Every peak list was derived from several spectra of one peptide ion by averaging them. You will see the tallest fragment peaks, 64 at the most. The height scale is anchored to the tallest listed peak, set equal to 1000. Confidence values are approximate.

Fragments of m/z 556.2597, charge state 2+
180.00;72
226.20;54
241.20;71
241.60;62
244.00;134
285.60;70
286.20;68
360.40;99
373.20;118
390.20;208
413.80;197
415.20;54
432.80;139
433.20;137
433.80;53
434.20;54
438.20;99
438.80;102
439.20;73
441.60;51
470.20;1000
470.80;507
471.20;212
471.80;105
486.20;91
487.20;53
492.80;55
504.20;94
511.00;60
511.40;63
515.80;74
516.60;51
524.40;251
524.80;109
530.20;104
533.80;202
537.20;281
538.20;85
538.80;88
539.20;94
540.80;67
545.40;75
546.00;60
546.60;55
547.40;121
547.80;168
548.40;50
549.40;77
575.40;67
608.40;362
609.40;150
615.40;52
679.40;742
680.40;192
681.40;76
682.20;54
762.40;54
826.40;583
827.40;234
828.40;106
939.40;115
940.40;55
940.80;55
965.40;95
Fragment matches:
  390.20 y3 +NEK
  537.20 y4 +M[+15.9949]
  608.40 y5 +A
  679.40 y6 +A
  826.40 y7 +M[+15.9949]
  413.80 y7^2+
  939.40 y8 +I
  470.20 y8^2+
  286.20 b3 +TAI
  433.20 b4 +M[+15.9949]
  504.20 b5 +A
  575.40 b6 +A
  965.40 b9 +M[+15.9949]NE
  373.20 y3-NH3
  415.20 b4-H2O
  486.20 b5-H2O
  547.40 parent-H2O^2+
  538.20 y4 13C
  609.40 y5 13C
  680.40 y6 13C
  827.40 y7 13C
  940.40 y8 13C
Leading candidate: TAIM[+15.9949]AAM[+15.9949]NEK, secure, 99%
Modifications: oxidation on M4 and oxidation on M7; Elemental formula: C44H78N12O17S2; Calculated mass: 1110.5049 Da; Cleavages seen: 7 of 9

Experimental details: The material is from Danio rerio. Precursor fragmentation: CID. Fragment m/z values are accurate only to about 0.5.